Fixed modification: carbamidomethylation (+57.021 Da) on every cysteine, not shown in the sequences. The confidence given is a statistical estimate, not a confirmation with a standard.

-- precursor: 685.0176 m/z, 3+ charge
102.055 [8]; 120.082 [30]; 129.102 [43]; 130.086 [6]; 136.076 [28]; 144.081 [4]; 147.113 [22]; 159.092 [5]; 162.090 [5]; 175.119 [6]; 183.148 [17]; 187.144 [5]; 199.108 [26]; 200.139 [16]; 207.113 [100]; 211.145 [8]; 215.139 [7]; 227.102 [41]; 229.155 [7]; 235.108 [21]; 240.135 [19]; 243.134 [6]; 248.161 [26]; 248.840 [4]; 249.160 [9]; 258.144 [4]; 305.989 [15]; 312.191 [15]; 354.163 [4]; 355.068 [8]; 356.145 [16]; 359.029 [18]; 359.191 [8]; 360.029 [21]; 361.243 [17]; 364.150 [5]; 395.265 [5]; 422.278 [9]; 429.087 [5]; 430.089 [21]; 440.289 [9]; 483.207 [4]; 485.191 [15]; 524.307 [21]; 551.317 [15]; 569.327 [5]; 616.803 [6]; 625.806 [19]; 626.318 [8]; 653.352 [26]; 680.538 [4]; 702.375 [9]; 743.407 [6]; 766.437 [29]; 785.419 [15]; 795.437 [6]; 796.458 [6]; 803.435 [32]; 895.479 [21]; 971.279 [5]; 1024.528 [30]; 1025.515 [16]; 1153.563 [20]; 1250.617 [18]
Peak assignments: 147.113 (y(1) +K) | 248.161 (y(2) +T) | 361.243 (y(3) +L) | 524.307 (y(4) +Y) | 653.352 (y(5) +E) | 766.437 (y(6) +I) | 895.479 (y(7) +E) | 1024.528 (y(8) +E) | 1153.563 (y(9) +E) | 1250.617 (y(10) +P) | 625.806 (y(10)++) | 235.108 (b(2) +SF) | 364.150 (b(3) +E) | 702.375 (b(6) +KPL) | 803.435 (b(7) +T) | 129.102 (y(1)-H2O) | 130.086 (y(1)-NH3) | 616.803 (y(10)-H2O++) | 785.419 (b(7)-H2O) | 207.113 (a(2)) | 183.148 (internal PL-CO) | 187.144 (internal LT-CO) | 199.108 (internal TP) | 211.145 (internal PL) | 215.139 (internal LT) | 227.102 (internal PE) | 240.135 (internal EK-H2O) | 243.134 (internal EI) | 258.144 (internal EK) | 312.191 (internal PLT) | 356.145 (internal PEE) | 440.289 (internal KPLT) | 485.191 (internal PEEE) | 102.055 (immonium E) | 120.082 (immonium F) | 136.076 (immonium Y)
Leading candidate: SFEKPLTPEEEIEYLTK
Probability: 99%
Monoisotopic mass: 2052.0303 Da | Mass error: +0.3 ppm | Bond coverage: 13 of 16 | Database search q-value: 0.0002 | Taxon: Clostridioides difficile

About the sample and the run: The sample was obtained from Clostridioides difficile 630. Sample conditions: strain: 630; material: spores; extract: total spore proteins, urea 8 M. Proteins were subjected to digestion with trypsin. Spectra were recorded on Q Exactive HF using HCD fragmentation.